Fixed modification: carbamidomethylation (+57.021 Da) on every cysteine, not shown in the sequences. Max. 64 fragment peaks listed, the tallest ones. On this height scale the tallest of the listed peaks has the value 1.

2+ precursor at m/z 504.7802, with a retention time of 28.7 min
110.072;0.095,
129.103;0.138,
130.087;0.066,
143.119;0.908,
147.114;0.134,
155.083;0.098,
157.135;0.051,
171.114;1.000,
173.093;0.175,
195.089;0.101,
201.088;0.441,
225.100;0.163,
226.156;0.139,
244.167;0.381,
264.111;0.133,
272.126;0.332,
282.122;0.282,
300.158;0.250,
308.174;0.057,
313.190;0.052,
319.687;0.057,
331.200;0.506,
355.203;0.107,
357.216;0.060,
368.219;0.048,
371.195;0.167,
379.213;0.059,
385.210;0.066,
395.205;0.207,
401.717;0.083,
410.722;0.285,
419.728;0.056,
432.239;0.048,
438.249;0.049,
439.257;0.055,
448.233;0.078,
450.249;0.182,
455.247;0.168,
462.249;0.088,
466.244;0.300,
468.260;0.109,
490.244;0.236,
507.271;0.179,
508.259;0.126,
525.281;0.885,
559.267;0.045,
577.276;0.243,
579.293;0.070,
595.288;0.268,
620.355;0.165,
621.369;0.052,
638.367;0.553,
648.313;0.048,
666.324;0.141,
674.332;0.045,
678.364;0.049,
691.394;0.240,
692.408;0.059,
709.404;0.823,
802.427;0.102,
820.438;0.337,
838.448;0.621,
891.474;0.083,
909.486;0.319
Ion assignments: Imm-H (110.07) | y1-H2O (129.10) | y1-NH3 (130.09) | a2 (143.12) | y1 (147.11) | b2 (171.11) | int. AE-CO (173.09) | int. GH (195.09) | int. AE (201.09) | int. HS (225.10) | y2-H2O (226.16) | y2 (244.17) | int. GHS-H2O (264.11) | int. AEA (272.13) | int. GHS (282.12) | b3 (300.16) | int. LGH (308.17) | y3-H2O (313.19) | y6(2+) (319.69) | y3 (331.20) | y7(2+) (355.20) | b4 (371.20) | int. ALGH (379.21) | int. AEAL (385.21) | int. LGHS (395.21) | y8-H2O(2+) (410.72) | y8(2+) (419.73) | y4-H2O (450.25) | y9(2+) (455.25) | y4 (468.26) | y5-H2O (507.27) | y5-NH3 (508.26) | y5 (525.28) | y6-H2O (620.36) | y6 (638.37) | b7 (678.36) | y7-H2O (691.39) | y7 (709.40) | y8-H2O (820.44) | y8 (838.45) | y9-H2O (891.47) | y9 (909.49)
Proposed peptides:
- VAEALGHSPK, 99%
PTMs: none
Chemical formula: C44H73N13O14
Calculated monoisotopic mass: 1007.5400 Da
Matched intensity: 83%
Bonds covered: 9 of 9
Order taken from the database: none

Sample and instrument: Sampled organism(s): Homo sapiens. Fragmentation method: HCD.